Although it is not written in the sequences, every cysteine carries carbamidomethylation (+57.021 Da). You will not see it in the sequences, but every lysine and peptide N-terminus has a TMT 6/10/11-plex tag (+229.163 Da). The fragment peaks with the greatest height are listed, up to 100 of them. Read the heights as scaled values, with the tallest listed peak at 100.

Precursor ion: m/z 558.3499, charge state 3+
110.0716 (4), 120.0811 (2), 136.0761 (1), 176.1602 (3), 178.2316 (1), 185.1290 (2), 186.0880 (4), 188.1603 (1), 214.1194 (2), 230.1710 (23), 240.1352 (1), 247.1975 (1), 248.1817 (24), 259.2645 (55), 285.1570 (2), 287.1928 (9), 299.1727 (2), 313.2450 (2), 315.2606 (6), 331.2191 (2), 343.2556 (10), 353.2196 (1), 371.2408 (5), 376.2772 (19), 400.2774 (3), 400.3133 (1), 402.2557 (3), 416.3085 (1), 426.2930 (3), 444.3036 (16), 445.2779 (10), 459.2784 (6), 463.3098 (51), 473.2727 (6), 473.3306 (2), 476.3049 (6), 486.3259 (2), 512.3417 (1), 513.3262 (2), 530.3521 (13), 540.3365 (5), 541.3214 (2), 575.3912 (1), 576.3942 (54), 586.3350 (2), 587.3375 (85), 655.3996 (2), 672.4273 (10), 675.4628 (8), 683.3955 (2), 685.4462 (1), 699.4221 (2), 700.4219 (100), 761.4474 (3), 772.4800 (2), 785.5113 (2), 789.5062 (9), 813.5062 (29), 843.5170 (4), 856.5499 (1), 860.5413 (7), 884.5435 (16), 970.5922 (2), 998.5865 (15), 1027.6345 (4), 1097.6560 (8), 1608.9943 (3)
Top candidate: TAGQILANVLSK
Confidence in the match: firm
Modified residues: only the fixed ones
Precursor mass error: -0.6 ppm
Matched intensity: 68%
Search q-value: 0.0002
Protein's organism: Bacillus subtilis
Residues the ladder does not order: none
Matched peaks:
mz,ion
185.1290,internal LA
186.0880,internal GQ
214.1194,internal NV
230.1710,intact tag
285.1570,internal ANV
299.1727,internal GQI
331.2191,b1
376.2772,y1
402.2557,b2
459.2784,b3
463.3098,y2
576.3942,y3
587.3375,b4
672.4273,a5
675.4628,y4
683.3955,b5-17
700.4219,b5
772.4800,y5-17
785.5113,a6
789.5062,y5
813.5062,b6
843.5170,y6-17
856.5499,a7
860.5413,y6
884.5435,b7
970.5922,a8
998.5865,b8
1097.6560,b9

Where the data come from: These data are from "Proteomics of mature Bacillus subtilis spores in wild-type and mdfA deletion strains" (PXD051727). The biological material was derived from Bacillus subtilis PY79. Sample conditions: strain: PY79; material: mature spores; extract: high pH reversed-phase peptide fraction; fraction: 8. Enzymatic digestion was performed using trypsin. Acquisition was done on Orbitrap Fusion.